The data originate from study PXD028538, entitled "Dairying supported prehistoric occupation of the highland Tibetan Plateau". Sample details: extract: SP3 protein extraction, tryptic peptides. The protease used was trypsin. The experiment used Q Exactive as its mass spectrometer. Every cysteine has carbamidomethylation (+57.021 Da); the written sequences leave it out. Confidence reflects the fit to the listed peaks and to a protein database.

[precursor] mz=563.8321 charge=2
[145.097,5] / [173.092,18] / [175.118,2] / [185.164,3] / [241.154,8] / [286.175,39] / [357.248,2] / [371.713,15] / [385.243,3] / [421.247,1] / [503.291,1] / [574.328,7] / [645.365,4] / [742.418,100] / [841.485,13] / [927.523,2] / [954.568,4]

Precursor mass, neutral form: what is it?
Using (m/z − 1.00728) × 2, the mass is 1125.650 Da.

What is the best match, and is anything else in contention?
TAIVPAAGLGTR
Probability correct: 0.99
Could also be: none in contention

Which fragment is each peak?
145.10 → a(2)+
173.09 → b(2)+
175.12 → y(1)+
286.18 → b(3)+
357.25 → a(4)+
371.71 → y(8)++
385.24 → b(4)+
421.25 → y(9)++
503.29 → y(5)+
574.33 → y(6)+
645.37 → y(7)+
742.42 → y(8)+
841.49 → y(9)+
954.57 → y(10)+

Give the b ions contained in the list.
b2, b3 and b4.

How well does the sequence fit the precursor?
Calculated m/z 563.8326 implies an error of -0.9 ppm.

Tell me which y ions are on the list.
y1, y5, y6, y7, y8, y9 and y10.

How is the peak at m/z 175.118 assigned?
For m/z 175.118, the assignment is y(1)+: the last residue (R), charge 1+.